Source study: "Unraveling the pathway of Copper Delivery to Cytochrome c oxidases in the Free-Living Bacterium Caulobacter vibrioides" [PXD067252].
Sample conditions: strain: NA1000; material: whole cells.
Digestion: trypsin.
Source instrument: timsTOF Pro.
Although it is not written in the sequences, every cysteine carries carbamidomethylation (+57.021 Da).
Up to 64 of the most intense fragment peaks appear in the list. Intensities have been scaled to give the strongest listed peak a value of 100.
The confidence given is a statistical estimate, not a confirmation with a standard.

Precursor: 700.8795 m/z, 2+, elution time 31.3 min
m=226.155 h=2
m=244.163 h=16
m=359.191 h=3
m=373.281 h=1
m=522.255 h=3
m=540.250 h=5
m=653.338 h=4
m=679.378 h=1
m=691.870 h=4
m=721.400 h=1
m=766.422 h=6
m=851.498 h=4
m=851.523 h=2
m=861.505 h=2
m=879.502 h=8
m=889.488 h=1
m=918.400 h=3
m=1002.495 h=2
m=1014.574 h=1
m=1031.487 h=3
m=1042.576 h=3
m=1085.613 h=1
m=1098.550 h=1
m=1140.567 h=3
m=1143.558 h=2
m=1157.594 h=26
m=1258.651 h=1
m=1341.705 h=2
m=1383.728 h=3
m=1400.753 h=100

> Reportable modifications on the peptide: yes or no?
Negative.

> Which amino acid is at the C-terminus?
Residue: lysine (K).

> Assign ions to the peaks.
1400.753 (prec); 1157.594 (b(10)); 244.163 (y(2)); 879.502 (b(8)); 766.422 (b(7)); 540.250 (b(5)); 691.870 (prec-H2O 2+); 653.338 (b(6)); 1140.567 (b(10)-NH3); 1042.576 (b(9)); 522.255 (y(4)); 359.191 (y(3)); 861.505 (y(7)); 226.155 (y(2)-H2O); 1014.574 (a(9))

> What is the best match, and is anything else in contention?
RPNGDLLIYDPK
How sure: 99%

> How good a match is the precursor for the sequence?
The calculated m/z equals 700.8803; accordingly, the error equals -1.1 ppm.

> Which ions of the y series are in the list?
y2, y3, y4 and y7.

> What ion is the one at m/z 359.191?
For m/z 359.191, the assignment is y(3): the last 3 residues (DPK), charge 1+.